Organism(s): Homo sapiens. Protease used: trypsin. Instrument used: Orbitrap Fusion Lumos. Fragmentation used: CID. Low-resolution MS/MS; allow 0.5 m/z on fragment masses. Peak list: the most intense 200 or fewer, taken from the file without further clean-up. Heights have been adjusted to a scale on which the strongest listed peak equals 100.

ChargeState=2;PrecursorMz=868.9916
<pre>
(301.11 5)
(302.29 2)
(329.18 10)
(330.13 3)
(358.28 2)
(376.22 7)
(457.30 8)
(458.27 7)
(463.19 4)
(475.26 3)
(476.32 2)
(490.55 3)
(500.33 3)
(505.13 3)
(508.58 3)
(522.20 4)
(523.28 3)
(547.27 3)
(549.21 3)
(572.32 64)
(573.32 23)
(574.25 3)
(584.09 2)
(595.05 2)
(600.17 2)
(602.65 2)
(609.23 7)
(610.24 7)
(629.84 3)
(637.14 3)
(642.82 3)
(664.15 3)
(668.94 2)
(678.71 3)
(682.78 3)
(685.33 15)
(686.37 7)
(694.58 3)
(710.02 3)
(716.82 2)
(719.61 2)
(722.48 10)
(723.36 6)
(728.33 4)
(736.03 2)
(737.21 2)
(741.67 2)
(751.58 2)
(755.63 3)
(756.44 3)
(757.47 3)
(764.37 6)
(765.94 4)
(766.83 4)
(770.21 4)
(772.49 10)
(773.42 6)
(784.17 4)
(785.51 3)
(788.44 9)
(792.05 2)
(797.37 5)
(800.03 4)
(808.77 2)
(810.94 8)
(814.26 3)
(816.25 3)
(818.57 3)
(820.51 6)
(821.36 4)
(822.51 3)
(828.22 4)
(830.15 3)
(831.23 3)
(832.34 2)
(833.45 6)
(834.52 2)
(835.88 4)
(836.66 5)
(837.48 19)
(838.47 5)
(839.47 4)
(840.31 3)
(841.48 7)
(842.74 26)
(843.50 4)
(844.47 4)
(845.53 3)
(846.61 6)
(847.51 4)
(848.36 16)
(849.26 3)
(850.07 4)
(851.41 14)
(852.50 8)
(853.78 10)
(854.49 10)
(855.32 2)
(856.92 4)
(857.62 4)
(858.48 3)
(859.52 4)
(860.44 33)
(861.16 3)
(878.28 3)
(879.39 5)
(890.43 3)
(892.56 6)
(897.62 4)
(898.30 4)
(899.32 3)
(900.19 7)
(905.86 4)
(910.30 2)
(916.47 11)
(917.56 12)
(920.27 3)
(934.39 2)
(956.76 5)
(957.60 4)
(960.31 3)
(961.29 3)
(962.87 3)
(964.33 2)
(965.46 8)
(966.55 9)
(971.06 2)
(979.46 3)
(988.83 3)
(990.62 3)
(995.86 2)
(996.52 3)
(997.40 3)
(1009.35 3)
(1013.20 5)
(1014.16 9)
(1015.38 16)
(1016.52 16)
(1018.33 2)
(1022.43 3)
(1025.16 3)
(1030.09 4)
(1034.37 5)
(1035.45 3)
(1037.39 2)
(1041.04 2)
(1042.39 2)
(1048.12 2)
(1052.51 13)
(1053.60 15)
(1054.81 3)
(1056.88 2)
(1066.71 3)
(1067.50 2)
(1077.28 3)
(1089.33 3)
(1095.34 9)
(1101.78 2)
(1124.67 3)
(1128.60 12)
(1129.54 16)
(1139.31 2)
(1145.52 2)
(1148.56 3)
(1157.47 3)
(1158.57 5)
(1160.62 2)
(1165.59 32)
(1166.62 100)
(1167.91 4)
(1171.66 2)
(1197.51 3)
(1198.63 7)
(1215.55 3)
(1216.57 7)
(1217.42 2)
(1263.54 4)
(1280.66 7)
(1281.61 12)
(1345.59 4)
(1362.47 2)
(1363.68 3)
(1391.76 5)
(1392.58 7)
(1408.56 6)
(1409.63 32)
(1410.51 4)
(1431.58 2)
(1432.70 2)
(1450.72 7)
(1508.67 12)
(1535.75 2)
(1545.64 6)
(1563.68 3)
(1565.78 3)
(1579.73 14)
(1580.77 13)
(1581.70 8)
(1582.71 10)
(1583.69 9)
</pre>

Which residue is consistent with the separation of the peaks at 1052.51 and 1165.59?
For a gap of 113.08, the match is leucine or isoleucine (L/I), with residue mass 113.08.

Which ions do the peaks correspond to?
522.20  y4
609.23  y5
722.48  y6
965.46  y9
1052.51  y10
1165.59  y11
1280.66  y12
329.18  b1
457.30  b2
572.32  b3
685.33  b4
772.49  b5
859.52  b6
916.47  b7
1015.38  b8
1128.60  b9
1215.55  b10
841.48  b6-18
1198.63  b10-17
573.32  b3 isotope
686.37  b4 isotope
723.36  y6 isotope
773.42  b5 isotope

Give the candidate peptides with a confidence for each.
(+229.16)-VQDLSSGVLSFSLR
Conf.: very high

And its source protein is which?
Integrator complex assembly factor BRAT1 (BRAT1, Q6PJG6), residues 65 to 78.

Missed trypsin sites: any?
It has none.

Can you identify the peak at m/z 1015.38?
m/z 1015.38 is labelled b8, which refers to the first 8 residues (VQDLSSGV), charge 1+.